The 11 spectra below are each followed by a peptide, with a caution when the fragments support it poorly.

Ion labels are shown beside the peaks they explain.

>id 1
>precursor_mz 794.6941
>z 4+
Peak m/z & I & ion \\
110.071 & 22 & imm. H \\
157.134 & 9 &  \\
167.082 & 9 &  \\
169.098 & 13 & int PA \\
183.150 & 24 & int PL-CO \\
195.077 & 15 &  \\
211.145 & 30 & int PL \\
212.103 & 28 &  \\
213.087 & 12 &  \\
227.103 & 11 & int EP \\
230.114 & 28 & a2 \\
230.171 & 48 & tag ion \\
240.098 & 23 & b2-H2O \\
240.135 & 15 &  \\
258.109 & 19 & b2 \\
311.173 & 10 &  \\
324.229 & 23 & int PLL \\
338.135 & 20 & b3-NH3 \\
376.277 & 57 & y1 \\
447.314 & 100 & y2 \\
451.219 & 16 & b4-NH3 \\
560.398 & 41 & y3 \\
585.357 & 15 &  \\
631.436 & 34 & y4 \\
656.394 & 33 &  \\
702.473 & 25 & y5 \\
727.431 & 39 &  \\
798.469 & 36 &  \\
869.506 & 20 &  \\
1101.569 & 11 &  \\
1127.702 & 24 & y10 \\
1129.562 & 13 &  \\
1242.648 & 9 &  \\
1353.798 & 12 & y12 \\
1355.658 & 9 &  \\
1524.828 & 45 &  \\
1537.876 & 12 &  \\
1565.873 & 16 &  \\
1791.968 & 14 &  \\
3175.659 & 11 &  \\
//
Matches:
  QEPLLIGSTK[TMT6plex]SNMGHPEPASGLAALAK[TMT6plex] - 0.90
Precursor mass error: -0.1 ppm; Protein's organism: Homo sapiens

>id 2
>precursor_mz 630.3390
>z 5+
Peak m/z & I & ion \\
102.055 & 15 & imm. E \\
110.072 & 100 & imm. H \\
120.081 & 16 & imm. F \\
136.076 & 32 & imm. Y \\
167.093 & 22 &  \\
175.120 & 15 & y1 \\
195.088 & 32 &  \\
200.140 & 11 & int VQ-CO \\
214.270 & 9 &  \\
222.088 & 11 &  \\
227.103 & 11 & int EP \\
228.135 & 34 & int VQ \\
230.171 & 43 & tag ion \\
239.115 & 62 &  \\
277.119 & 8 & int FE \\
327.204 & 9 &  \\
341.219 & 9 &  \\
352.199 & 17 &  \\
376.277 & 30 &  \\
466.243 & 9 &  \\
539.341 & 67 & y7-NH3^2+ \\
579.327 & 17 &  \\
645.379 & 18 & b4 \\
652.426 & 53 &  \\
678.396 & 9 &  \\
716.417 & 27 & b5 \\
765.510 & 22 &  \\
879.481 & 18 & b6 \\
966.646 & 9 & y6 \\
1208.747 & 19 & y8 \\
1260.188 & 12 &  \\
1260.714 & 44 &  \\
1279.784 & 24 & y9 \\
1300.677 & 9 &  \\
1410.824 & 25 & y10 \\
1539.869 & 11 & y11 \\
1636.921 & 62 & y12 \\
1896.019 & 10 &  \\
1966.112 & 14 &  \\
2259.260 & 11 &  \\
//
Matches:
  [TMT6plex]-KTGEAYVQFEEPEMANQALLK[TMT6plex]HR - 0.75
  K[TMT6plex]TGEAYVQFEEPEMANQALLK[TMT6plex]HR - 0.15
Protein's organism: Homo sapiens

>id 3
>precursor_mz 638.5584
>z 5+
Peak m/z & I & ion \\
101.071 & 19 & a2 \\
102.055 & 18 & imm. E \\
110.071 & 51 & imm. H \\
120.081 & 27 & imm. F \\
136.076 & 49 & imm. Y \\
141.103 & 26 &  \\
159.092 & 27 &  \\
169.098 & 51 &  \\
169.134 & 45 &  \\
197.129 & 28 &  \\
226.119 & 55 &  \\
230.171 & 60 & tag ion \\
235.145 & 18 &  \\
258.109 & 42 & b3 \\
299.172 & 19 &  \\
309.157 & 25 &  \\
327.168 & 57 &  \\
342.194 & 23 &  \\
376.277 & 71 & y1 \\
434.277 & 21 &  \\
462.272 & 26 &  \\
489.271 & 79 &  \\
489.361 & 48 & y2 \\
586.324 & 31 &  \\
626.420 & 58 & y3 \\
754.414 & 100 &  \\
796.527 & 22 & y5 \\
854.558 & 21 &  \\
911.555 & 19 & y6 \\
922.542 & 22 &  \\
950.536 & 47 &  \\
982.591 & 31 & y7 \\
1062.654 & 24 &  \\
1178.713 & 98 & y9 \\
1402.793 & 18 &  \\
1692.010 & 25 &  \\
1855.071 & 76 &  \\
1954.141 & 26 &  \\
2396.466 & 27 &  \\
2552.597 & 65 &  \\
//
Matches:
  GAEILADTFK[TMT6plex]DYAVSTVPVADGLHLK[TMT6plex] - 0.90
Precursor mass error: +0.7 ppm; Protein's organism: Homo sapiens

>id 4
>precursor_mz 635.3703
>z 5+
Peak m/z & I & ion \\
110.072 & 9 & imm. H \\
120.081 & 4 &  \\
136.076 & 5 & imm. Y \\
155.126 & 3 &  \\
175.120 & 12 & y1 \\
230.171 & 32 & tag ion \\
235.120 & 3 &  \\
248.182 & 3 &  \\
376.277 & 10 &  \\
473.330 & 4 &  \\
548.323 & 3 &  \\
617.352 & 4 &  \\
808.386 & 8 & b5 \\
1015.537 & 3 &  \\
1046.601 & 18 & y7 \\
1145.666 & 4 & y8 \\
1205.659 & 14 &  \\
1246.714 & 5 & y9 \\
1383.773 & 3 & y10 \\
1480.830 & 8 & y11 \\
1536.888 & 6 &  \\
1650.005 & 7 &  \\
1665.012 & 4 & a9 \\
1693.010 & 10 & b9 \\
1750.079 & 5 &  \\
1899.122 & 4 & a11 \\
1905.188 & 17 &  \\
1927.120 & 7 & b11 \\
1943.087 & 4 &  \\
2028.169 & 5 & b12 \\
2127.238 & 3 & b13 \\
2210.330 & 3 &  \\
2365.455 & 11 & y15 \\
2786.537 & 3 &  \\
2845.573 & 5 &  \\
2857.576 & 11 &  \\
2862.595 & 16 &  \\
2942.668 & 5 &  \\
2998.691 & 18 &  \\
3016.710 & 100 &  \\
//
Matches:
  [TMT6plex]-GYWGN[Deamidated]K[TMT6plex]IGK[TMT6plex]PHTVPC[Carbamidomethyl]K[TMT6plex]VTGR - 0.85
  something unlisted - 0.15
Precursor mass error: +0.0 ppm; Protein's organism: Homo sapiens

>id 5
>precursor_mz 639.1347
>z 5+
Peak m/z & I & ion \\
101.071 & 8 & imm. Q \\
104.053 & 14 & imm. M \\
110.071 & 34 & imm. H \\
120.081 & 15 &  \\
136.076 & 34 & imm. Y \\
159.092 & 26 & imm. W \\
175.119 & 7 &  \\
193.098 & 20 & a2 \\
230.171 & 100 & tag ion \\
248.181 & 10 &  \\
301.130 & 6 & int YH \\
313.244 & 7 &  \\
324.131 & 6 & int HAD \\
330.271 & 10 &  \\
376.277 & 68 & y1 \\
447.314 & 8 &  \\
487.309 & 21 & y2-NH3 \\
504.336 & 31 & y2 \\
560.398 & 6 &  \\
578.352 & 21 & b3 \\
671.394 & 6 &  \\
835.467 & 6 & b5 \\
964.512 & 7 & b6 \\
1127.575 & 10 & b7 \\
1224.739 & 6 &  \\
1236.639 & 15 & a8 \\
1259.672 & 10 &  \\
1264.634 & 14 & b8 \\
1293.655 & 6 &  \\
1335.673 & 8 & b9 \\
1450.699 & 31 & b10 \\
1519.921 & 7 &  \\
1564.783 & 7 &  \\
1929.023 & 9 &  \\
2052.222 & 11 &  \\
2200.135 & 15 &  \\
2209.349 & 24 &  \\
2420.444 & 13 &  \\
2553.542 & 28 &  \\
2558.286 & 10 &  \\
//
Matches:
  GYK[TMT6plex]WAEYHADIYDK[TMT6plex]VSGDMQK[TMT6plex] - 0.90
Precursor mass error: +0.2 ppm; Protein's organism: Homo sapiens

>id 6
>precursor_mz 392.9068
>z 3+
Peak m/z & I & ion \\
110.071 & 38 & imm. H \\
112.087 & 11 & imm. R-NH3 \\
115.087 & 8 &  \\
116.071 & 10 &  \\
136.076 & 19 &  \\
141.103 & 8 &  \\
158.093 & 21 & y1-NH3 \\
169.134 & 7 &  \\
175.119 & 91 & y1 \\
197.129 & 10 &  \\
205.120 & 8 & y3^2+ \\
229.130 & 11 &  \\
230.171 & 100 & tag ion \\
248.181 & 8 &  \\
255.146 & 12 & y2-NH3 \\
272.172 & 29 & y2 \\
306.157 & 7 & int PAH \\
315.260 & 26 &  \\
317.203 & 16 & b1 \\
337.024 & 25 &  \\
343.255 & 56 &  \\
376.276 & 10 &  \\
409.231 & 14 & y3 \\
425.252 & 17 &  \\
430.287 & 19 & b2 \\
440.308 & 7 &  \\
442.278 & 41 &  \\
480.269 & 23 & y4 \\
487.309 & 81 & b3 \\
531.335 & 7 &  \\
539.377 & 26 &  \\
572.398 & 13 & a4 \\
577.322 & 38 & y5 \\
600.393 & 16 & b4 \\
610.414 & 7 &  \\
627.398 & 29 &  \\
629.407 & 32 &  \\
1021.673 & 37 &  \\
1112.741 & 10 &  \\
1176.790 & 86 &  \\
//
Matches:
  [TMT6plex]-SLGLPAHPR - 0.99
Precursor mass error: +0.7 ppm; Protein's organism: Homo sapiens

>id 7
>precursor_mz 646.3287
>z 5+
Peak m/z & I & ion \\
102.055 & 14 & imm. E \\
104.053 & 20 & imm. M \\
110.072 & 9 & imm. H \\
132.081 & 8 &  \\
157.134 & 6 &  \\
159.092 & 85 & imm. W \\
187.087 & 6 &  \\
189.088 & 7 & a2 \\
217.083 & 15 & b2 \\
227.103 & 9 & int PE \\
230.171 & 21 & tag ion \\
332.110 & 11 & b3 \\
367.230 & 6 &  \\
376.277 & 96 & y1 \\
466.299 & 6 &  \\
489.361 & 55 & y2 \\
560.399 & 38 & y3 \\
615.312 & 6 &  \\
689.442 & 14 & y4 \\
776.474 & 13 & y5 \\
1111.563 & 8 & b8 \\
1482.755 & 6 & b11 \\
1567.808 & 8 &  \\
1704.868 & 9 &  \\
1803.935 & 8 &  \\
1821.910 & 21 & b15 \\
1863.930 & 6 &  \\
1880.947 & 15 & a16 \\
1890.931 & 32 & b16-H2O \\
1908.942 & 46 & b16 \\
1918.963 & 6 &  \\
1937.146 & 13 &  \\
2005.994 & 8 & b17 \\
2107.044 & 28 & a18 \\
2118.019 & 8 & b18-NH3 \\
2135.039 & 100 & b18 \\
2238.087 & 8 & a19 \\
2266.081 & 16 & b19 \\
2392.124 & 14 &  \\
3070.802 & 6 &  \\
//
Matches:
  TDDVHAK[TMT6plex]DNTRPGANSPEMWSEAIK[TMT6plex] - 0.99
Precursor mass error: -0.4 ppm; Protein's organism: Homo sapiens

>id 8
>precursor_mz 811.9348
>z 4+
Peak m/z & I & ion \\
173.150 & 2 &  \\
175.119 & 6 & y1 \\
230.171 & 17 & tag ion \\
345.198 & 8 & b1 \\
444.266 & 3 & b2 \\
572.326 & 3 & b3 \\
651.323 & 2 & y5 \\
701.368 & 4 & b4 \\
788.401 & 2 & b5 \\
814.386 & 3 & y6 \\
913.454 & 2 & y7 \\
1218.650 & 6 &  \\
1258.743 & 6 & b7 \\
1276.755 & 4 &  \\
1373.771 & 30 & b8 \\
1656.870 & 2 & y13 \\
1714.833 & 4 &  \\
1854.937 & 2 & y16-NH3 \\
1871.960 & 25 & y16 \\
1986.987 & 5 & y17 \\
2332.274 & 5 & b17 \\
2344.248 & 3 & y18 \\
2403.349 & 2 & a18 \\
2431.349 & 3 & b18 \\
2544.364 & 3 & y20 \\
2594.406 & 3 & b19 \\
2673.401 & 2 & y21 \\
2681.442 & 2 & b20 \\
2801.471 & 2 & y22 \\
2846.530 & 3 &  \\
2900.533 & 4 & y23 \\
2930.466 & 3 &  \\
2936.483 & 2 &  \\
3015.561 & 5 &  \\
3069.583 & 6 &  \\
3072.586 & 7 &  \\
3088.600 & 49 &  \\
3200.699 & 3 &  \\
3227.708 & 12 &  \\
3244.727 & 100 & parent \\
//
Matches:
  [TMT6plex]-DVQESLK[TMT6plex]N[Deamidated]GSATGGGNK[TMT6plex]VYSFQNR - 0.99
Precursor mass error: +0.3 ppm; Protein's organism: Homo sapiens

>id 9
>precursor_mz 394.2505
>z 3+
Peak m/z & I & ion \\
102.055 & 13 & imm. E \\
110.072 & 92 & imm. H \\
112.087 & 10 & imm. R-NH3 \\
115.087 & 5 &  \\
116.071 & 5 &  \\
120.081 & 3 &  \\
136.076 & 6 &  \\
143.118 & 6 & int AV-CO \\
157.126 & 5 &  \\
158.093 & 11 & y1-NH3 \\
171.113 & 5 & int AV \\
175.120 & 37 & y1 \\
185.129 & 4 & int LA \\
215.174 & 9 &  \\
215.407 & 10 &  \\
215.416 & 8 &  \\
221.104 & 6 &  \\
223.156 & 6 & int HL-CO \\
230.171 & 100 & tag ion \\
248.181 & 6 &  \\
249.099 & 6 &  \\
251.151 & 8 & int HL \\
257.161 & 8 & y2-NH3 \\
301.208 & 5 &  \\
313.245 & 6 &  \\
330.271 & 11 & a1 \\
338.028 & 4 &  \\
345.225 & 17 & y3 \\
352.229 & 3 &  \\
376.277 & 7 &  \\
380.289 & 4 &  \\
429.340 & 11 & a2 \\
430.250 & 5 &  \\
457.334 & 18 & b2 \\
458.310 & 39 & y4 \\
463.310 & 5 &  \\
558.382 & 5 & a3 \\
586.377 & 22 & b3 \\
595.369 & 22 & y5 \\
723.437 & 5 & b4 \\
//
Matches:
  K[TMT6plex]VEHLAVR - 0.80
  [TMT6plex]-KVEHLAVR - 0.05
  something unlisted - 0.15

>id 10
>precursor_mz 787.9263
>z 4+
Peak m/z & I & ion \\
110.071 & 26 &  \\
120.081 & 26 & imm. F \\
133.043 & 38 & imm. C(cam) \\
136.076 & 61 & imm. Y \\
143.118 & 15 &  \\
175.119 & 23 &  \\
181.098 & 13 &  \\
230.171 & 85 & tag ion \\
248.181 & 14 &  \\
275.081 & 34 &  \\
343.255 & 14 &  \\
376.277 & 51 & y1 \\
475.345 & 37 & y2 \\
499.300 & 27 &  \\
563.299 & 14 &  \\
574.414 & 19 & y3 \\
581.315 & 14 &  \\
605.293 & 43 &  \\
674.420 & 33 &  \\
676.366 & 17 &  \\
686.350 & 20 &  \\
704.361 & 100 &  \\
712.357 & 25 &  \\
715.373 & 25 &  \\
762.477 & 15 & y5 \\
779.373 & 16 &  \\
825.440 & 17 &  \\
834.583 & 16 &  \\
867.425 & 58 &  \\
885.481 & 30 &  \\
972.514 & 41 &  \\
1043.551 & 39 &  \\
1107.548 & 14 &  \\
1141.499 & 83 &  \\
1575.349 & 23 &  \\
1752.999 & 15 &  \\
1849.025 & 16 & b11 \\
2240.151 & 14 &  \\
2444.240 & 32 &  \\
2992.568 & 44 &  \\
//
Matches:
  [TMT6plex]-TK[TMT6plex]EIEQVYRQDC[Carbamidomethyl]ETFGMVVK[TMT6plex] with an M+1 precursor - 0.90
Protein's organism: Homo sapiens

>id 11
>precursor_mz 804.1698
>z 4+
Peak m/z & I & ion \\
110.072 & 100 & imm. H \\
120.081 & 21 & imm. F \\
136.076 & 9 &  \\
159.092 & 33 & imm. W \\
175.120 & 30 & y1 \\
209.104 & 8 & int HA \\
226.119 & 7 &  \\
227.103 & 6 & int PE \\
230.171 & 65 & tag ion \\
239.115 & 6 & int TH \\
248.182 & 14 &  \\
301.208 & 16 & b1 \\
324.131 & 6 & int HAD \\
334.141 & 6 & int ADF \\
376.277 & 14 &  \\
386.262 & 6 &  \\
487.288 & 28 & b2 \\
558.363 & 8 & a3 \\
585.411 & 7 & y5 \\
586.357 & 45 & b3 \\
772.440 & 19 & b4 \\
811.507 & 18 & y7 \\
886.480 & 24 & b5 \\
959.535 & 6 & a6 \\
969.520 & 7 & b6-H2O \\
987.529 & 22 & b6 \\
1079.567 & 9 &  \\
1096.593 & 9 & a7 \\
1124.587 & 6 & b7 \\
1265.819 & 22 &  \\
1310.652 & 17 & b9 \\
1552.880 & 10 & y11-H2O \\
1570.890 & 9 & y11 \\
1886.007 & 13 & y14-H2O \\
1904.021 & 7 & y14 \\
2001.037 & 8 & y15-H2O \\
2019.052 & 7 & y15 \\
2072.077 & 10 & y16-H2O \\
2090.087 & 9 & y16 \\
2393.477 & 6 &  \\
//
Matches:
  [TMT6plex]-AWVWNTHADFADEC[Carbamidomethyl]P[Oxidation]K[TMT6plex]PELLAIR - 0.40
  something unlisted - 0.60

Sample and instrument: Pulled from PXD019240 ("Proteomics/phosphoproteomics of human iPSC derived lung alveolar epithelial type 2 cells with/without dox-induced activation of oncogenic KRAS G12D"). The sample was taken from Homo sapiens. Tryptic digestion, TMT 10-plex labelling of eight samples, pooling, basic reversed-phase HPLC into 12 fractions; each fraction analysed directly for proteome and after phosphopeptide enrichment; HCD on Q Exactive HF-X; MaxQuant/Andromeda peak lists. Enzyme: trypsin. Tandem mass spectra were obtained on Q Exactive HF-X. These are deconvoluted peaks, so an ion of higher charge, the precursor included, can appear at its 1+ m/z.